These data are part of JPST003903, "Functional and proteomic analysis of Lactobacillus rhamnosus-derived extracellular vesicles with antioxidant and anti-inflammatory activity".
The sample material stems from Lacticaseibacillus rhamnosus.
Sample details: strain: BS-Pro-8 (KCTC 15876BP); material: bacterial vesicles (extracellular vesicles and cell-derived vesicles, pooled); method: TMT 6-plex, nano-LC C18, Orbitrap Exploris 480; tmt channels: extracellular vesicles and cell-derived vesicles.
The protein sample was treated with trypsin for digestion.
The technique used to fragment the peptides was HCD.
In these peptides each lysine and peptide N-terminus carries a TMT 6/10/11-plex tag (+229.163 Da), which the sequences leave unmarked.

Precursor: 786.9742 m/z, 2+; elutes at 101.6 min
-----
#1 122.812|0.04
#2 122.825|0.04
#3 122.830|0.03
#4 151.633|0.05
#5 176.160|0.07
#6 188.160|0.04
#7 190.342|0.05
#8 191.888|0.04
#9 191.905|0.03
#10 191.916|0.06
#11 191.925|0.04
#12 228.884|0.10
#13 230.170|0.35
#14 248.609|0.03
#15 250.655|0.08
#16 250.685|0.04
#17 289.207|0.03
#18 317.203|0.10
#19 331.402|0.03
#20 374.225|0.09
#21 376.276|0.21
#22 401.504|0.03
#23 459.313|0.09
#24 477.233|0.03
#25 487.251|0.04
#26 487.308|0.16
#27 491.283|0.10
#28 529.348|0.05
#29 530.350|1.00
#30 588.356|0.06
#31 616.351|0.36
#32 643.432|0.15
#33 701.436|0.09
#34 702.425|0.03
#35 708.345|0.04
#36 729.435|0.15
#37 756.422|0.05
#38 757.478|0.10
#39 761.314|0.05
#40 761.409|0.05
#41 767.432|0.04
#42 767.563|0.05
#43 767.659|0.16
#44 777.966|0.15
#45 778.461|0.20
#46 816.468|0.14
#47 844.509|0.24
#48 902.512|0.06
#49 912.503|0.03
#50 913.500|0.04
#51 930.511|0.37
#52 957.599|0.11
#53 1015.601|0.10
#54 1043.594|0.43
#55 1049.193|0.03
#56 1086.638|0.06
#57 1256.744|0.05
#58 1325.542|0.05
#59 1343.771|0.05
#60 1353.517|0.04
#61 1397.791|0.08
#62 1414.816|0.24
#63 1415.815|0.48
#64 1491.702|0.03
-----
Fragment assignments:
whole tag 230.170
a1 289.207
b1 317.203
b2 374.225
y1 376.276
a3 459.313
b3 487.308
y3 530.350
a4 588.356
b4 616.351
y4 643.432
a5 701.436
b5 729.435
y5 757.478
precursor-H2O(2+) 777.966
precursor-NH3(2+) 778.461
b6 816.468
y6 844.509
a7 902.512
b7-H2O 912.503
b7 930.511
y7 957.599
a8 1015.601
b8 1043.594
y8 1086.638
y10 1256.744
Peptide: SGLEISNLPGK, probability 99%
Calculated monoisotopic mass: 1571.9289 Da
Mass error: +3.2 ppm
Bonds covered: 9 of 10
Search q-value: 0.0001
Protein: DNA gyrase subunit B (gyrB, A0AAP8J1P1)
Residues: 413-423